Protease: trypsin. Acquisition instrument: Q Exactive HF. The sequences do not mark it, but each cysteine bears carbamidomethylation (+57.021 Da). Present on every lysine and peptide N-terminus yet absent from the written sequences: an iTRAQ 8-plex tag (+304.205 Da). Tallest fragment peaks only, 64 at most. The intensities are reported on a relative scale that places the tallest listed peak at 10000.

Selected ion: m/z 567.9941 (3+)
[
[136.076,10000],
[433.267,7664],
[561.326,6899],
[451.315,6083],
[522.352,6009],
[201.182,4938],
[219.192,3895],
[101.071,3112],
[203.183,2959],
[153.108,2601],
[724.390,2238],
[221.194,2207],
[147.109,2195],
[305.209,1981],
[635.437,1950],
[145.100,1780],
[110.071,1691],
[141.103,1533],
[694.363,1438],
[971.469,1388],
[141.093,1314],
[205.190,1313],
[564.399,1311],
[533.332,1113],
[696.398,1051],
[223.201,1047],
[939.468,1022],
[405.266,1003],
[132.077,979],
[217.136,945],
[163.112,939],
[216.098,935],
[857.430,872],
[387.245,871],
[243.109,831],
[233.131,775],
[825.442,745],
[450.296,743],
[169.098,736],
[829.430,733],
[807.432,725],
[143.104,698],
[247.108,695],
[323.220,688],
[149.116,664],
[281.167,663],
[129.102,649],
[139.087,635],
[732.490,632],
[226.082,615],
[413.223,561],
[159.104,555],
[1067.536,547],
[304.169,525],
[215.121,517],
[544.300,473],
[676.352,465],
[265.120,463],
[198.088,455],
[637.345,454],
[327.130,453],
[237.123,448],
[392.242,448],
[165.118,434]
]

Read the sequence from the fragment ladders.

The neutral mass is 1700.960 Da for the 3+ precursor at m/z 567.9941.

The y ions, taken from the C-terminus, build up from water plus a proton (19.018):
y1 451.315: +432.297 = K(+304.21)
y2 522.352: +71.037 = A
y3 635.437: +113.085 = L/I
Intact peptide (MH+) less the final y ion: 1066.53 = a gap that this step does not resolve

From the N-terminus, the b series, with one proton (1.007) as its origin:
b1 433.267: +432.260 = Q with the terminal +304.21
b2 561.326: +128.059 = Q
b3 724.390: +163.064 = Y
b4 825.442: +101.052 = T
b5 939.468: +114.026 = N
b6 1067.536: +128.068 = Q
Interval from the last b ion to the full peptide (MH+ less H2O): 616.42 = a gap that this step does not resolve

The match is QQYTNQLAK (calculated mass 1700.967 Da). Telling L from I takes more than these masses.

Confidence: 99%
Assignments: 101.071 (imm(Q)); 136.076 (imm(Y)); 216.098 (internal TN); 243.109 (internal NQ); 305.209 (tag ion); 433.267 (b1+); 451.315 (y1+); 522.352 (y2+); 533.332 (a2+); 544.300 (b2-NH3+); 561.326 (b2+); 635.437 (y3+); 696.398 (a3+); 724.390 (b3+); 807.432 (b4-H2O+); 825.442 (b4+); 939.468 (b5+); 1067.536 (b6+)